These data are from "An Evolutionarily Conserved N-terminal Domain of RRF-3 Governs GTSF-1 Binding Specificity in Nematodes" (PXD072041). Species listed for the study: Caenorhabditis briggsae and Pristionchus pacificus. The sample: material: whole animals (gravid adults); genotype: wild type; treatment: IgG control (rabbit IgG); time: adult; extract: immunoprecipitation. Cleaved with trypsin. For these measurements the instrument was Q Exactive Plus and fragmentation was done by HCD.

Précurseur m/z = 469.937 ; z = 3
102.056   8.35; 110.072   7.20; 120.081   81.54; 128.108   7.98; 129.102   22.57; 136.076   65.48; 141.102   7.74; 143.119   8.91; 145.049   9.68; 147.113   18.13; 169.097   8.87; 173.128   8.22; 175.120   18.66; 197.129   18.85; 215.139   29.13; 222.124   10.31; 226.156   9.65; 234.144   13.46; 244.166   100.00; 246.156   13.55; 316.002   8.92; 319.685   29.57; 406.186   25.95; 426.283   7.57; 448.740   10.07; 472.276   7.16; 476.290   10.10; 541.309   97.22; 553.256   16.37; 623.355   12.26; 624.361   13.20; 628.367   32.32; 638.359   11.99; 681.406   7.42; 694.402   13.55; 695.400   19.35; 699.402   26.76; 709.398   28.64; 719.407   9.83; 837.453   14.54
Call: RLGVDPAAGVLDPK (0.99)
Calculated monoisotopic mass: 1406.7882 Da
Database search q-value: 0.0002
Stretches of unproven order: R1-V4, L11-D12
Explained peaks:
y1: 147.113
y2: 244.166
y4: 472.276
y6: 628.367
y7: 699.402
b4: 426.283
b5: 541.309
b6: 638.359
b6^2+: 319.685
b7: 709.398
b9: 837.453
y1-18: 129.102
y2-18: 226.156
a7: 681.406
internal PA-28: 141.102
internal PA: 169.097